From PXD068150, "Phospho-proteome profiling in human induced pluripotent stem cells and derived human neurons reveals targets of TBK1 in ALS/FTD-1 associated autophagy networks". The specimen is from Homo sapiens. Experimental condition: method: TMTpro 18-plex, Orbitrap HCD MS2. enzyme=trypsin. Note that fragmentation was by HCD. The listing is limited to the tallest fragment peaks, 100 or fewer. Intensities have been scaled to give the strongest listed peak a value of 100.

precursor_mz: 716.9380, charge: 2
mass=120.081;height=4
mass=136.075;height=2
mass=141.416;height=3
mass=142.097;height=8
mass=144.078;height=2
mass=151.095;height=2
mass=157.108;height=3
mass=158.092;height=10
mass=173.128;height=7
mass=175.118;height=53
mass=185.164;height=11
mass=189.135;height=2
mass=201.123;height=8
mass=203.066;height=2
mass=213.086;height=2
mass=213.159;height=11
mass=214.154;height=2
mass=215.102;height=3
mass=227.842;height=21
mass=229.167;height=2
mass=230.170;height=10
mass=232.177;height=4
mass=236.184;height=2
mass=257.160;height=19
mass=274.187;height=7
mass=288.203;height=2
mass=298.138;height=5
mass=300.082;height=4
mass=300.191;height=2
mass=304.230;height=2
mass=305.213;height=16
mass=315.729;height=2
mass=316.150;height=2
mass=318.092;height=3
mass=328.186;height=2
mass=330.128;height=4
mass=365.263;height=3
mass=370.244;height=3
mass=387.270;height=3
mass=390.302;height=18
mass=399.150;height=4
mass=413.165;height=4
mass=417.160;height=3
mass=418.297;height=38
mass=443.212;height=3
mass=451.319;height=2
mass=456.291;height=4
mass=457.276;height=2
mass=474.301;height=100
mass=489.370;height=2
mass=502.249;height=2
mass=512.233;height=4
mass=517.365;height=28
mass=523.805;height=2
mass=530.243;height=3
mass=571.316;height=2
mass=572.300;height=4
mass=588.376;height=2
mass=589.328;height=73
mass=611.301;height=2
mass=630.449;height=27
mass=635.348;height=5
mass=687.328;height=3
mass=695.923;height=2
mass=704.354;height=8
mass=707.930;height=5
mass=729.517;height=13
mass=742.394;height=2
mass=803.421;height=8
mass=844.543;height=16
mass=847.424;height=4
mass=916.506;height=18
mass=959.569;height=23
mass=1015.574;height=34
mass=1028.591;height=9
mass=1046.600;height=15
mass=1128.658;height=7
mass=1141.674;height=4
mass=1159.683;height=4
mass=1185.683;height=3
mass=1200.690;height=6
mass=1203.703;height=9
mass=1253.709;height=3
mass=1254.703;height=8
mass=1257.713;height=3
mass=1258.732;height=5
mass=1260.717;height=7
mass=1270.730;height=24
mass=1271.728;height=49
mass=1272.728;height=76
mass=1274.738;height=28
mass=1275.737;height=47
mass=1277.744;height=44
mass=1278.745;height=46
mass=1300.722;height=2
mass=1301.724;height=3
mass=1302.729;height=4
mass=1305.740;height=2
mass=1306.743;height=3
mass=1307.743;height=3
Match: [+304.2071]-IVLVDDSIVR
Match confidence: 0.99
Modifications: a TMTpro tag on the N-terminus
Monoisotopic mass: 1431.8622 Da
Mass error: -0.5 ppm
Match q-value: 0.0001
Taxon: Homo sapiens
Order not fixed by the main ion series: none
Peak annotations: 175.118 y1, 274.187 y2, 387.270 y3, 474.301 y4, 589.328 y5, 704.354 y6, 803.421 y7, 916.506 y8, 1015.574 y9, 418.297 b1, 517.365 b2, 630.449 b3, 729.517 b4, 844.543 b5, 959.569 b6, 1046.600 b7, 1159.683 b8, 157.108 y1-H2O, 158.092 y1-NH3, 257.160 y2-NH3, 370.244 y3-NH3, 456.291 y4-H2O, 457.276 y4-NH3, 571.316 y5-H2O, 572.300 y5-NH3, 687.328 y6-NH3, 1028.591 b7-H2O, 1141.674 b8-H2O, 390.302 a1, 489.370 a2, 707.930 precursor-H2O(2+), 173.128 int(SI-CO), 185.164 int(VL-CO), 201.123 int(SI), 203.066 int(DS), 213.159 int(VL), 215.102 int(VD), 298.138 int(DSI-H2O), 300.082 int(DDS-H2O), 300.191 int(SIV), 316.150 int(DSI), 318.092 int(DDS), 328.186 int(LVD), 330.128 int(VDD), 417.160 int(VDDS), 443.212 int(LVDD), 305.213 intact tag